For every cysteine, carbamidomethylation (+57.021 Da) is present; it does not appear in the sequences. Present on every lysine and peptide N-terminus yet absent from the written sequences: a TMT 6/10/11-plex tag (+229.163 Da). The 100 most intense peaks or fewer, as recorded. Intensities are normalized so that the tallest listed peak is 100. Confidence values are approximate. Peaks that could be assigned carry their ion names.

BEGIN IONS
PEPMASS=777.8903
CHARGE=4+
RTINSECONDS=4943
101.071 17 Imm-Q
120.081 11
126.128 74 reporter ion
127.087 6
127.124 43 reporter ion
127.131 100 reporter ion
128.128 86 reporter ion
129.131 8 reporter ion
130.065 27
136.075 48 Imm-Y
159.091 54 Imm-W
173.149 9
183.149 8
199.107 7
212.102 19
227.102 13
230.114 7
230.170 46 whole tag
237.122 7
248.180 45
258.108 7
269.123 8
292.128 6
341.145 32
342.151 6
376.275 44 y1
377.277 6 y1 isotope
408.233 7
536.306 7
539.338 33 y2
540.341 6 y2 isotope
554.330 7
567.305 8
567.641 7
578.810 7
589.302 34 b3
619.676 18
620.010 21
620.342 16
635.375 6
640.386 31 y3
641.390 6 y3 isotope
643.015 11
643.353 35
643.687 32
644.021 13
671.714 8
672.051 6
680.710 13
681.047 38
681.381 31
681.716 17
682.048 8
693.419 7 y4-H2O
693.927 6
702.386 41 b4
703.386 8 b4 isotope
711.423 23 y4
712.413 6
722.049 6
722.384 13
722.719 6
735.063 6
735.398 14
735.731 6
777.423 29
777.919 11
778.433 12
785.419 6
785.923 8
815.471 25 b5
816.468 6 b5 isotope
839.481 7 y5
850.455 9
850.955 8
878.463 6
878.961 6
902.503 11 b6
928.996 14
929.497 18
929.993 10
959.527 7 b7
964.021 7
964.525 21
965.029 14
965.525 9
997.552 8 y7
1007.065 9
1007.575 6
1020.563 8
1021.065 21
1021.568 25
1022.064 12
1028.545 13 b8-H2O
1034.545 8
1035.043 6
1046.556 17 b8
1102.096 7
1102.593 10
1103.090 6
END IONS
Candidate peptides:
1. ETEILSGSWTEQTYQEGTQATYK (near certain)
Chemical formula: C131[13C]8H212N30[15N]2O48
Theoretical neutral mass: 3107.5341 Da
Share of listed intensity explained: 47%
Protein match: Complement factor H (CFH, Q28085)
Protein positions: 29-51
Taxon: Bos taurus
Measured neutral mass: 3107.532 Da

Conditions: The analysed material came from Bos taurus. The study asks how the plasma proteome of dairy cows changes during the transition from late pregnancy to early lactation, and whether it differs between over-conditioned (high body condition score) and normal cows. Plasma from 5 cows per group at days -49, +7 and +21 relative to calving was measured by TMT 10plex quantitative proteomics, with a pooled internal standard in each plex. Sample details: strain: Holstein; material: blood plasma. The protease here was trypsin. Measured on Q Exactive Plus.